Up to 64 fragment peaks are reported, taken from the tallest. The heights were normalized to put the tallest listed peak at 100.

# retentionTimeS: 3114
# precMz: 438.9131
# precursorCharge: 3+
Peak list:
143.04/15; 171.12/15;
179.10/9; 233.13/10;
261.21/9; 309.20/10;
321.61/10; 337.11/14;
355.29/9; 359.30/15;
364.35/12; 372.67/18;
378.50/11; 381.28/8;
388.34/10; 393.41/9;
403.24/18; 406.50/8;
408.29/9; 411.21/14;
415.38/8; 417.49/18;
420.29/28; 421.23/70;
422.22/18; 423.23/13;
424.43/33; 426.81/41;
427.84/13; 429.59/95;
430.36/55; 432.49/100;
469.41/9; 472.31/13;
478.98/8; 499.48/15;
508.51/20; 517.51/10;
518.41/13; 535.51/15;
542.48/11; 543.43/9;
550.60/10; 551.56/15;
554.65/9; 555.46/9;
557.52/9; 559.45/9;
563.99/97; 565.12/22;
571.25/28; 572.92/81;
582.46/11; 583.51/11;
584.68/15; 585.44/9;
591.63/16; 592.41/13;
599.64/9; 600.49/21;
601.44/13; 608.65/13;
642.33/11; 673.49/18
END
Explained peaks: 572.92 -> y11++, 571.25 -> b6, 508.51 -> y10++, 673.49 -> y6, 171.12 -> b2, 359.30 -> y3, 535.51 -> b11++, 472.31 -> y4 or b5, 642.33 -> b7, 559.45 -> y5, 478.98 -> b10++
Sequence: GIEN(+0.98)GVANSILVK
Reliability: very likely
Mods: deamidation on N4 | Precursor mass error: -1.2 ppm | Bonds covered: 7 of 12 | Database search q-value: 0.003 | Organism: Clostridioides difficile | Neutral mass: 1313.717 Da

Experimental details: Organism(s): Clostridioides difficile 630. Cytosolic protein from sonicated cells, 14N sample mixed 1:1 with 15N heavy standard, SDS-PAGE with 10 gel slices, in-gel trypsin digestion, iRT peptides; nanoLC C18 80 min gradient, LTQ Orbitrap Velos Pro, top-20 DDA. Conditions of this sample: strain: 630Δerm; material: cells; extract: cytosolic protein fraction; medium: brain heart infusion (BHI) complex medium; time: late exponential phase; internal standard: 15N-labelled cells grown on 15N-CDCM. Protein digestion was performed with trypsin. Acquired on LTQ Orbitrap Velos with CID. Fragment m/z values are accurate only to about 0.5.